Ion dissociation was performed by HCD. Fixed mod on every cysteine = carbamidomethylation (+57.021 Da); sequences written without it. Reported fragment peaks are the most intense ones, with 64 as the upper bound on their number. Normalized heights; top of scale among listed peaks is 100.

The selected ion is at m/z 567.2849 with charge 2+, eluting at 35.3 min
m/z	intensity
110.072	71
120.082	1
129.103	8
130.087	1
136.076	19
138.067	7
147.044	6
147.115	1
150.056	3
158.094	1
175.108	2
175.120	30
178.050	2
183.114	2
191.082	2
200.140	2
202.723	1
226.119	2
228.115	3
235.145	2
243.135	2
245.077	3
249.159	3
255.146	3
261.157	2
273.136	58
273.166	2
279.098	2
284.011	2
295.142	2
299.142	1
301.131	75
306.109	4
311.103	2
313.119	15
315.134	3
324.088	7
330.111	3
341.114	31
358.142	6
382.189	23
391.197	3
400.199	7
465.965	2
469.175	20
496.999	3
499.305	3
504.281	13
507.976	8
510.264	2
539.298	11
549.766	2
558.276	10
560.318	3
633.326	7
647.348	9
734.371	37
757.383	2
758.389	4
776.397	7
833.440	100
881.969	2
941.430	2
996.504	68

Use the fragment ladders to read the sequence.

The precursor sits at m/z 567.2849 with charge 2+, so the neutral mass is 1132.555 Da.

y ions, from the C-terminus, starting at water plus a proton (19.018):
y1 175.120: +156.102 = R
y3 391.197: +216.077 = a gap that could be D + T, or E + S
y4 504.281: +113.084 = L/I
y5 633.326: +129.045 = E
y6 734.371: +101.045 = T
y7 833.440: +99.069 = V
y8 996.504: +163.064 = Y
From the last y ion up to MH+: 137.06 = H

The b-ion series, read from the N-terminus, with a start of 1.007 (one proton):
b2 301.131: +300.124 = a gap that could be H + Y, or N + W
b3 400.199: +99.068 = V

Putting the steps together: HYVTEL[216.077 Da]R. This is not a full sequence. L = Leu or Ile.

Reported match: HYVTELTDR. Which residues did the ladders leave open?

Gap 216.077 -> TD (216.075)
Its calculated mass is 1132.551 Da, and the precursor gives 1132.555.

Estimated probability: 0.99
Fragment matches: [(175.12, "y1 +R"), (391.20, "y3 +TD"), (504.28, "y4 +L"), (633.33, "y5 +E"), (734.37, "y6 +T"), (833.44, "y7 +V"), (996.50, "y8 +Y"), (301.13, "b2 +HY"), (400.20, "b3 +V"), (158.09, "y1-17"), (382.19, "b3-18"), (273.14, "a2"), (558.28, "p-18^2"), (243.14, "internal EL"), (110.07, "H immonium"), (136.08, "Y immonium")]